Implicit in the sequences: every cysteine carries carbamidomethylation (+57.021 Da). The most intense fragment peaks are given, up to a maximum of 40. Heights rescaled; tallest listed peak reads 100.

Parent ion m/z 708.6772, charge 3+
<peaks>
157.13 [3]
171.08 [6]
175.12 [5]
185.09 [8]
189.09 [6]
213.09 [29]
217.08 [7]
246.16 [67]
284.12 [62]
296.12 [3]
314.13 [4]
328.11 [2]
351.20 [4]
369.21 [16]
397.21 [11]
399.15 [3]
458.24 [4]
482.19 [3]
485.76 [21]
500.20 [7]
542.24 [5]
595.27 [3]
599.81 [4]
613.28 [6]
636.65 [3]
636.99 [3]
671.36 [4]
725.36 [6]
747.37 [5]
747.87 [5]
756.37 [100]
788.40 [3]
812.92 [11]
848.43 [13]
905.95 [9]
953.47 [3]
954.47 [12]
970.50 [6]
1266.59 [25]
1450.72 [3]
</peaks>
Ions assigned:
mz,ion
175.12,y1+ +R
246.16,y2+ +A
458.24,y4+ +PD
671.36,y6+ +GR
970.50,y9+ +GLE
485.76,y9++
599.81,y11++ +ID
756.37,y14++ +PSE
812.92,y15++ +L
848.43,y16++ +A
905.95,y17++ +D
954.47,y18++ +P
636.65,y18+++
217.08,b2+ +TD
314.13,b3+ +P
500.20,b5+ +DA
613.28,b6+ +L
953.47,y9-NH3+
747.37,y14-H2O++
747.87,y14-NH3++
296.12,b3-H2O+
482.19,b5-H2O+
595.27,b6-H2O+
189.09,a2+
185.09,int. PS
213.09,int. DP
284.12,int. PDA
328.11,int. DPD
369.21,int. ALPS
397.21,int. PDAL
399.15,int. DPDA
542.24,int. PSEID
636.99,y18+++ isotope
Candidates:
#1 TDPDALPSEIDGLEGRPDAR (99%)
PTMs: none
Monoisotopic mass: 2123.0131 Da
Precursor mass error: -1.6 ppm
Explained intensity: 90%
Bond coverage: 11 of 19
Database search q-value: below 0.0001
Neutral mass: 2123.010 Da

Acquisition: The study covers Alteromonas macleodii and Ruegeria pomeroyi DSS-3. Proteins were digested with trypsin. The experiment used Orbitrap Fusion as its mass spectrometer.